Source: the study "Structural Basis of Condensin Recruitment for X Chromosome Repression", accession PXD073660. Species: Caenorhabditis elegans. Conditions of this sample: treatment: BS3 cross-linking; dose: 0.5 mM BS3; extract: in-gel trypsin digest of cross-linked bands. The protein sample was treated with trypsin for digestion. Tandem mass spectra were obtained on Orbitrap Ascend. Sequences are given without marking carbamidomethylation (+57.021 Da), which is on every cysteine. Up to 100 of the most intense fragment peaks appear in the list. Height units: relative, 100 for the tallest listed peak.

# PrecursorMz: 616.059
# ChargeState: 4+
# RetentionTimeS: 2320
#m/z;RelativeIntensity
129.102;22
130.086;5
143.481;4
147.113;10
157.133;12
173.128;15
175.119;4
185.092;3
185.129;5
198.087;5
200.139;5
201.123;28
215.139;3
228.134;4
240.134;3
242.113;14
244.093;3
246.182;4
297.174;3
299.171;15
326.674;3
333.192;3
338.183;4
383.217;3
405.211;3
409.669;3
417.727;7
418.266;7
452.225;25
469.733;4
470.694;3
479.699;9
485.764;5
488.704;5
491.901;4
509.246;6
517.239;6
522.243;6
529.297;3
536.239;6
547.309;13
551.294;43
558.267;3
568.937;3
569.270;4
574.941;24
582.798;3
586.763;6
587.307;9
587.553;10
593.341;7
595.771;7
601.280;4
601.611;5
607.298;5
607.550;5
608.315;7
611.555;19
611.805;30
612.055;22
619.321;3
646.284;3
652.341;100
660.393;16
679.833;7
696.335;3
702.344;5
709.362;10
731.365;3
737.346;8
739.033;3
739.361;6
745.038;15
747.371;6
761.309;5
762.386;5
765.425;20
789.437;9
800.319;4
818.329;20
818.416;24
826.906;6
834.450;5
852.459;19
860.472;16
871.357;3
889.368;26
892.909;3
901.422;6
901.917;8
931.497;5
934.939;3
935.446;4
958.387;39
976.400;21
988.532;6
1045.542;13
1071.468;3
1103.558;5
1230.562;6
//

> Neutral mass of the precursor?
First m/z − 1.00728, then × 4: 2460.207 Da.

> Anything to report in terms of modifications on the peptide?
Yep: deamidation on N12.

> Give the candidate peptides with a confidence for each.
- DLKVHSEEYEKN(deam)QAEIEATVK, 0.98

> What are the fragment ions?
| m/z | ion |
|---|---|
| 129.102 | y1-H2O |
| 130.086 | y1-NH3 |
| 147.113 | y1 |
| 201.123 | a2 |
| 246.182 | y2 |
| 297.174 | b5 2+ |
| 405.211 | b7 2+ |
| 418.266 | y4 |
| 469.733 | b8 2+ |
| 485.764 | y9-H2O 2+ |
| 491.901 | b12 3+ |
| 529.297 | y5-H2O |
| 536.239 | internal YEKN(deam) |
| 547.309 | y5 |
| 558.267 | b14 3+ |
| 593.341 | b5 |
| 601.280 | b15 3+ |
| 601.611 | b15 3+ 13C |
| 611.555 | parent-H2O 4+ |
| 611.805 | parent-NH3 4+ |
| 612.055 | parent-NH3 4+ 13C |
| 660.393 | y6 |
| 679.833 | b11 2+ |
| 702.344 | y18 3+ |
| 737.346 | b12 2+ |
| 745.038 | y19 3+ |
| 762.386 | y13 2+ |
| 789.437 | y7 |
| 826.906 | y14 2+ |
| 860.472 | y8 |
| 892.909 | b15-NH3 2+ |
| 901.422 | b15 2+ |
| 901.917 | b15 2+ 13C |
| 934.939 | y16 2+ |
| 935.446 | y16 2+ 13C |
| 988.532 | y9 |
| 1103.558 | y10 |
| 1230.562 | b10 |

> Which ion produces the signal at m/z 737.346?
m/z 737.346 corresponds to b12 2+, i.e. the first 12 residues (DLKVHSEEYEKN), charge 2+.